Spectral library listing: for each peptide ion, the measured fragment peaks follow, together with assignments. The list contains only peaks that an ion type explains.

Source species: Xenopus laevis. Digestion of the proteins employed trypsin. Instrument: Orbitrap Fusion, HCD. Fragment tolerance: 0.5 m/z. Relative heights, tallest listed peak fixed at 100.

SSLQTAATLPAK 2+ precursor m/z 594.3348
[129.1:53.2] = y1-H2O+
[147.0:54.0] = y1+ or a2+
[175.1:31.5] = b2+
[200.2:20.7] = y2-H2O+
[218.1:17.7] = y2+
[270.1:34.2] = b3-H2O+
[315.2:100.0] = y3+
[327.2:12.6] = y7-H2O++
[428.1:23.6] = y4+
[585.5:39.1] = precursor-H2O++
[586.3:24.8] = precursor-NH3++
[600.3:25.6] = y6+
[671.3:41.5] = y7+
[672.4:15.9] = y7+ 13C
[772.4:52.3] = y8+
[900.5:18.6] = y9+
Reliability: near certain, 99%

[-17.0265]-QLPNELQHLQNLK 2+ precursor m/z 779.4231
[129.0:81.9] = y1-H2O+
[147.1:51.9] = y1+
[260.2:26.9] = y2+
[502.3:29.1] = y4+
[565.2:39.6] = b5+
[615.4:22.2] = y5+
[661.3:26.8] = b6-NH3+
[667.5:100.0] = y11++
[752.4:45.4] = y6+
[880.5:45.4] = y7+
[943.5:26.0] = b8+
[993.5:37.7] = y8+
Reliability: near certain, 99%